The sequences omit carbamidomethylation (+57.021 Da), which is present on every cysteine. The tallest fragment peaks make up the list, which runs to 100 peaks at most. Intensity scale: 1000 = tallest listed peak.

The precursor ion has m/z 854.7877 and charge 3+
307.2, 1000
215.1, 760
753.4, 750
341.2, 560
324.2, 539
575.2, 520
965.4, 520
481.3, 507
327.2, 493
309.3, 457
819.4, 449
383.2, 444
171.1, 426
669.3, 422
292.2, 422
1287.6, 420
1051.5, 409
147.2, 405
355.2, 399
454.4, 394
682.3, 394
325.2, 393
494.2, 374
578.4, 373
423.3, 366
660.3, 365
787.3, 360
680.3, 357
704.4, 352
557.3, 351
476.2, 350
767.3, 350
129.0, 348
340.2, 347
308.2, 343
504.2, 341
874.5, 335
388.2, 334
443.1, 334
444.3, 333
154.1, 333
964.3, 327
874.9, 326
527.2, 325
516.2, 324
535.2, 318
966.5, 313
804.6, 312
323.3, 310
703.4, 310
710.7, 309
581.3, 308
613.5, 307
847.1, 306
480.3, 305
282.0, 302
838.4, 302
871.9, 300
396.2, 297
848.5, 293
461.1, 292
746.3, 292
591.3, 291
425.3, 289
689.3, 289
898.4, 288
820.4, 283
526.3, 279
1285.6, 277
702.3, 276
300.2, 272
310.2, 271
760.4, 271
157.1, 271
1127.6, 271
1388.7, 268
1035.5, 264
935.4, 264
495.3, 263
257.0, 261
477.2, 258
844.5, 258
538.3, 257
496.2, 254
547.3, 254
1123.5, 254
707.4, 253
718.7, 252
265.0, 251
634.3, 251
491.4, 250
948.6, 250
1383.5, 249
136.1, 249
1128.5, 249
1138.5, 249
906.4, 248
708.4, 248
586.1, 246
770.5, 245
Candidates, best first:
- KYPDFTIEGLLGTYQQTLAYLK (good)
Modifications: none
Calculated mass: 2561.3417 Da
Bond coverage: 9 of 21
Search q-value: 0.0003
Observed mass: 2561.341 Da
Ions assigned:
136.1  immonium Y
147.2  y1
292.2  b2
423.3  y3
494.2  y4
504.2  b4
526.3  b9++
634.3  b5-NH3 or y11-H2O++
718.7  b13++
906.4  y16++
1035.5  b18++
1051.5  b9
1127.6  y9
1285.6  y11

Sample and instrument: The sample material stems from Trichodesmium erythraeum IMS101. Recorded for this sample: strain: IMS101. Protease used: trypsin. For these measurements the instrument was Orbitrap Fusion. MS2 resolution: low (0.5 m/z tolerance).